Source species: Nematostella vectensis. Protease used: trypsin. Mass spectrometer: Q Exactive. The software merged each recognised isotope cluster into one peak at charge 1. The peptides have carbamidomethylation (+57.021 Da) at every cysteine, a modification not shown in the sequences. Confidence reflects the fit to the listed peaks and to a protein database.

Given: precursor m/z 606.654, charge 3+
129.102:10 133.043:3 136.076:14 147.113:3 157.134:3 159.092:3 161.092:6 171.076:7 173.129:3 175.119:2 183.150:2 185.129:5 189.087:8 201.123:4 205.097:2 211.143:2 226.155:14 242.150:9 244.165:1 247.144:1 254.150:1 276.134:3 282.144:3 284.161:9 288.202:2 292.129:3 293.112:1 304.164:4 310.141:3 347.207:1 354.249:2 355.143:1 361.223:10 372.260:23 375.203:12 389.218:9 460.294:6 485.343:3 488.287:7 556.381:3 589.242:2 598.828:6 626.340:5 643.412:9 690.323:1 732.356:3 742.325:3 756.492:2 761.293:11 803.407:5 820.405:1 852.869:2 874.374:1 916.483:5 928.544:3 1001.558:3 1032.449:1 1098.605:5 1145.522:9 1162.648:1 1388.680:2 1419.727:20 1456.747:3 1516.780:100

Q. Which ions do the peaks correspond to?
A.
y1 +K	147.113
y3 +PK	372.260
y4 +L	485.343
y5 +A	556.381
y6 +S	643.412
y7 +L	756.492
y9 +GD	928.544
y11 +AY	1162.648
y13 +PC	1419.727
y14 +P	1516.780
b2 +TS	189.087
y1-18	129.102
y3-18	354.249
b2-18	171.076
b3-18	284.161
a2	161.092
internal AL-28	157.134
internal SL-28	173.129
internal LP-28	183.150
internal AL	185.129
internal SL	201.123
internal LP	211.143
internal PK	226.155
internal AYG	292.129
internal PPC	355.143
internal PPCAY	589.242
C(cam) immonium	133.043
Y immonium	136.076

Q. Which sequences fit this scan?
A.
1) TSLPPCAYGDLSALPKK, secure, 98%